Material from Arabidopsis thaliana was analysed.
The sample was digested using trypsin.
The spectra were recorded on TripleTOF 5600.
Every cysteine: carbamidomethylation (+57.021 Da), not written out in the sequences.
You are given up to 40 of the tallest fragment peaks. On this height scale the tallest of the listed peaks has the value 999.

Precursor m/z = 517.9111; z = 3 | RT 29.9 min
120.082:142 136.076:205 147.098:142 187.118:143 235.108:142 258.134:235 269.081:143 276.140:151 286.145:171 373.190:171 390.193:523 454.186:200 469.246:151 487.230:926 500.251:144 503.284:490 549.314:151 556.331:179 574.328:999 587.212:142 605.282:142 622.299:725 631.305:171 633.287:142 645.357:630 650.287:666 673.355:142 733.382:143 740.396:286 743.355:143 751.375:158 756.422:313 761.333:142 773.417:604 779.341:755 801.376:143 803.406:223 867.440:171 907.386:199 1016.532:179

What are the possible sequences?
ERSNYEQAALNEK
Estimated probability: 90%

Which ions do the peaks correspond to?
574.328 → y5
487.230 → b4
779.341 → b6
622.299 → a5
650.287 → b5
645.357 → y6
773.417 → y7
390.193 → y3
503.284 → y4
136.076 → imm(Y)
907.386 → b7
286.145 → b2
235.108 → b4-H2O^2
761.333 → b6-H2O

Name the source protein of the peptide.
ADP-ribosylation factor GTPase-activating protein AGD3 (AGD3, Q5W7F2), residues 228 to 240 (other genes whose proteins hold it: 3).

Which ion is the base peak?
What appears at m/z 574.328 is y5, namely the last 5 residues (ALNEK), charge 1+.

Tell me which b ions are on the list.
b2, b4, b5, b6 and b7.